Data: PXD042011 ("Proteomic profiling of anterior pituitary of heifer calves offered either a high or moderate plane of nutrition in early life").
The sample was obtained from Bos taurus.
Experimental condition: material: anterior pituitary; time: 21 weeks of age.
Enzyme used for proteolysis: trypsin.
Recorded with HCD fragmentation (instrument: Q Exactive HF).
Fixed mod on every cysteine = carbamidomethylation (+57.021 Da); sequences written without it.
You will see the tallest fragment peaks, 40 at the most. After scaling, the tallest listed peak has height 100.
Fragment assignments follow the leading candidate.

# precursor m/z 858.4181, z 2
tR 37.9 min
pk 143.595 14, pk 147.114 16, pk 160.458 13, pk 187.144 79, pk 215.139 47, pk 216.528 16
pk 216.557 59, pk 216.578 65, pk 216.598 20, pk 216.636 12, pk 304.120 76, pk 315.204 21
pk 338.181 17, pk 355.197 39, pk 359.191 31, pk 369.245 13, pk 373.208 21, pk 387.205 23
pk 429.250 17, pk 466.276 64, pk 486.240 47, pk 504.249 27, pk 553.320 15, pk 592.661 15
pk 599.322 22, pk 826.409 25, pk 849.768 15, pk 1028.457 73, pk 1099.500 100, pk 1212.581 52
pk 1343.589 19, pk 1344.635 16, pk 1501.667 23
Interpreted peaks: [(147.114, "y1 +K"), (466.276, "y3 +YR"), (826.409, "y7"), (1028.457, "y9 +SD"), (1099.500, "y10 +A"), (1212.581, "y11 +I"), (215.139, "b2 +TL"), (373.208, "b4 +GT"), (504.249, "b5 +M"), (355.197, "b4-H2O"), (486.240, "b5-H2O"), (599.322, "b6-H2O"), (187.144, "a2")]
Proposed peptide: TLGTMIASDTSGDYRK
Estimated confidence: 99%
Runners-up: none found
Modifications: none; Elemental formula: C71H118N20O27S; Calculated mass: 1714.8196 Da; Intensity explained: 55%; Source protein: Annexin A7 (ANXA7, P20072); Position in protein: 440-455; Taxon: Bos taurus; Observed mass: 1714.822 Da; Residues whose order the peaks leave open: T1-L2, G3-T4, S8-D9, T10-D13, Y14-R15